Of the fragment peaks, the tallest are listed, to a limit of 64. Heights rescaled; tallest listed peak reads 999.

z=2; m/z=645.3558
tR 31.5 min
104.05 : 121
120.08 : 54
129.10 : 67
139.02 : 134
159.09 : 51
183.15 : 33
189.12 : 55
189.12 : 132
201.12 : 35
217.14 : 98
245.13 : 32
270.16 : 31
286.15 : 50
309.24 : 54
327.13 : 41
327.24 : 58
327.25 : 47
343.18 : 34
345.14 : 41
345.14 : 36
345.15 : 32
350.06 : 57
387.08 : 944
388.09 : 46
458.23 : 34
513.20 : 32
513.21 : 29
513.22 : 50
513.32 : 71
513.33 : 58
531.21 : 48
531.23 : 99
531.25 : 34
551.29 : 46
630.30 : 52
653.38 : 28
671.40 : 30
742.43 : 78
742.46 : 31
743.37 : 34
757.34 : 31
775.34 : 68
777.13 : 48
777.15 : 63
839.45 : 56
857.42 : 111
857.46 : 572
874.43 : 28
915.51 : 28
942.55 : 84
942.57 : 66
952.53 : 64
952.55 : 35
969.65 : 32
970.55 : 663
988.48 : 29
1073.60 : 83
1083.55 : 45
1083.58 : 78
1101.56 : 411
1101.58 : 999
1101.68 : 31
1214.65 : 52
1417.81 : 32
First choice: KVVWGTADIMIG (confident, 99%)
Elemental formula: C59H96N14O16S
Calculated monoisotopic mass: 1288.6849 Da
Explained intensity: 53%
Cleavages seen: 8 of 11
Source protein: Matrilysin (MMP7, P09237)
Residues: 146-157
Order not shown by the fragments: K1-V3, G5-T6
Peaks accounted for: 189.12 y2+; 327.24 b3+; 513.32 b4+; 671.40 b6+; 742.43 b7+; 857.46 b8+; 970.55 b9+; 1101.58 b10+; 551.29 b10++; 1214.65 b11+; 309.24 b3-H2O+; 653.38 b6-H2O+; 839.45 b8-H2O+; 952.53 b9-H2O+; 1083.58 b10-H2O+; 942.55 a9+; 1073.60 a10+; 217.14 internal IM-CO; 245.13 internal IM; 286.15 internal VW; 343.18 internal VWG; 345.14 internal GTAD; 345.15 internal WGT; 104.05 imm. M; 159.09 imm. W

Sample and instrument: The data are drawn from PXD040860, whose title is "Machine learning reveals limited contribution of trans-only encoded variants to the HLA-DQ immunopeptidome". The sample is from Homo sapiens. The sample: run type: fraction series; strain: IHW09063; material: HLA-homozygous B lymphoblastoid cells; medium: RPMI with 15% fetal bovine serum and sodium pyruvate; extract: HLA-DQ-bound peptides (SPVL3 antibody affinity eluate); fraction: RP-HPLC fraction 24. These peptides were analyzed without prior protease digestion. Instrument = TripleTOF 5600.